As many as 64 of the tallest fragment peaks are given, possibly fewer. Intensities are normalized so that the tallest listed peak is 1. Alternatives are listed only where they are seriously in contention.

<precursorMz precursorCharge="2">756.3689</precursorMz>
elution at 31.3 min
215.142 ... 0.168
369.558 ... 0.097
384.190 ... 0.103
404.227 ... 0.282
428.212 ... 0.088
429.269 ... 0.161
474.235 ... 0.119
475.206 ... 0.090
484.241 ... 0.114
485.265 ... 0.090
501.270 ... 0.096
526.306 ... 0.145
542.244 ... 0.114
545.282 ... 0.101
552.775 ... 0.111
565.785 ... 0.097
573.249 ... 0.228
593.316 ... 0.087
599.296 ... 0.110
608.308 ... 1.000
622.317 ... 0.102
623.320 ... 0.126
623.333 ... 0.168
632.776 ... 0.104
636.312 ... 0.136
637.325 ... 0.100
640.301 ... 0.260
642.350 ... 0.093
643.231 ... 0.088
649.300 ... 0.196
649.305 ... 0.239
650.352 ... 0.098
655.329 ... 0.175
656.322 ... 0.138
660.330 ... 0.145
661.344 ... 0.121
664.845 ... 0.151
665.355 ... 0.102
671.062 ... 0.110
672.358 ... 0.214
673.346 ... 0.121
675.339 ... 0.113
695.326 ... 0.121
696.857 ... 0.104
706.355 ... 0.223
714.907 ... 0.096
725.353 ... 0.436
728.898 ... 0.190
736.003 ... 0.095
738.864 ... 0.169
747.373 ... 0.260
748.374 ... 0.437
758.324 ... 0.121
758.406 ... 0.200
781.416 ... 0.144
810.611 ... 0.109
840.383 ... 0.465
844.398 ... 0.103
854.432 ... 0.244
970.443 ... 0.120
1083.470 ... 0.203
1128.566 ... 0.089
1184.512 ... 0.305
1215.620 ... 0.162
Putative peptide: TLLTNEDGTYTQR
P(correct): 99%
Alternative assignments: none
Mods: none; Chemical formula: C63H102N18O25; Precursor error: -2.1 ppm; Intensity explained: 31%; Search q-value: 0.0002
Explained peaks: b_2 at 215.142 | y_3 at 404.227 | b_4 at 429.269 | y_9++ at 542.244 | y_11-H2O++ at 640.301 | y_11++ at 649.305 | b_6-NH3 at 655.329 | b_6 at 672.358 | y_6 at 725.353 | precursor-H2O++ at 747.373 | y_7 at 840.383 | b_8 at 844.398 | y_9 at 1083.470 | y_10 at 1184.512

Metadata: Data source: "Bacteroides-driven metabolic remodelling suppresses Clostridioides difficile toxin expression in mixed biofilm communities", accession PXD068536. Sample from Phocaeicola dorei CL02T00C15. Sample details: strain: CL02T00C15; medium: SAB+ broth. The proteins had been digested by trypsin. MS/MS acquired on timsTOF Pro.